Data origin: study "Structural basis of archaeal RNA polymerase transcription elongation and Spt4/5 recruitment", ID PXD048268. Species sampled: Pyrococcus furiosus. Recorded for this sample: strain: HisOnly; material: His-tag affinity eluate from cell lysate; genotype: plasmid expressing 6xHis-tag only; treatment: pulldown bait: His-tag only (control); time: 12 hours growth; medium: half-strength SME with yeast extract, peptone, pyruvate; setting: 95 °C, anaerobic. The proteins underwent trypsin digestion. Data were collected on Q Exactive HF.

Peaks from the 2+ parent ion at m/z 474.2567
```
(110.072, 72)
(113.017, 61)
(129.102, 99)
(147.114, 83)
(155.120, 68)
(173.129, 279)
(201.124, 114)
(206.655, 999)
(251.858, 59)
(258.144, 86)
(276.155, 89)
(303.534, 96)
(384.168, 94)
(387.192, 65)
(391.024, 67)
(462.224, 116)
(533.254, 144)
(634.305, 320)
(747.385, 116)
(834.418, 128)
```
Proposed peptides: {"LSITAGEEK": "near certain, 99%"}
Modifications: none
Precursor error: +1.8 ppm
Intensity explained: 52%
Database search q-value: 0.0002
Observed mass: 946.499 Da
Peaks accounted for: y1-H2O = 129.102 | y1 = 147.114 | a2 = 173.129 | b2 = 201.124 | y2-H2O = 258.144 | y2 = 276.155 | y3-H2O = 387.192 | y4 = 462.224 | y5 = 533.254 | y6 = 634.305 | y7 = 747.385 | y8 = 834.418